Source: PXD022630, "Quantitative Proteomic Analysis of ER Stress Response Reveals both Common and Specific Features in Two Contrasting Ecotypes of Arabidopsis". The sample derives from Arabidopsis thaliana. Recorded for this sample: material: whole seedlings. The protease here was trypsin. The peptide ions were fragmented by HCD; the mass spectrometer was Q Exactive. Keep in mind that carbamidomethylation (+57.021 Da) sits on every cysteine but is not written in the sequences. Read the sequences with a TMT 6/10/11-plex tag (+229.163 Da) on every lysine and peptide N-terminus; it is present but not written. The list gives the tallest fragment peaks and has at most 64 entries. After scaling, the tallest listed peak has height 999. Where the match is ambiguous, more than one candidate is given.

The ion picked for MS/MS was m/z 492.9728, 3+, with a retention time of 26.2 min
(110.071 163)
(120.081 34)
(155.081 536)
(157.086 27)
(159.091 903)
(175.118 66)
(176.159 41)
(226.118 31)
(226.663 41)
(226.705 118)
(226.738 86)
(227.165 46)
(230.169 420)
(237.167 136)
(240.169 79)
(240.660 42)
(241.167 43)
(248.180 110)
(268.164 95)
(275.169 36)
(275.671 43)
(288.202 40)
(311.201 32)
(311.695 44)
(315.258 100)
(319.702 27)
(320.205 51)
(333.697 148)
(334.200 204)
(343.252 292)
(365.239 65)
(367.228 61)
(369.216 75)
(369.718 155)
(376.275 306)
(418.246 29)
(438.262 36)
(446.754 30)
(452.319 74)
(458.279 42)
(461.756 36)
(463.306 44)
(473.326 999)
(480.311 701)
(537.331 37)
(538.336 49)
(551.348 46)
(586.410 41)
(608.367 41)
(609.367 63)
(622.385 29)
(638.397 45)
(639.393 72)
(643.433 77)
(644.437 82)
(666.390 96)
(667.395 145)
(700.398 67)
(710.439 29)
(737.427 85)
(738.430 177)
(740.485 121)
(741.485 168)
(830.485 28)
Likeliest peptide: IHWAPGLPK
How sure: 99%
PTMs: only the fixed ones; Molecular formula: C66[13C]8H115N15[15N]2O14; Error: -3.6 ppm; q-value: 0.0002; Precursor neutral mass: 1475.897 Da; Residues whose order the peaks leave open: none
Interpreted peaks: 376.275 = y(1) | 473.326 = y(2) | 237.167 = y(2)^2+ | 586.410 = y(3) | 643.433 = y(4) | 740.485 = y(5) | 343.252 = b(1) | 480.311 = b(2) | 240.660 = b(2)^2+ | 666.390 = b(3) | 333.697 = b(3)^2+ | 737.427 = b(4) | 369.216 = b(4)^2+ | 315.258 = a(1) | 452.319 = a(2) | 638.397 = a(3) | 155.081 = internal PG | 226.118 = internal APG | 268.164 = internal PGL | 110.071 = immonium H | 159.091 = immonium W | 230.169 = cleaved tag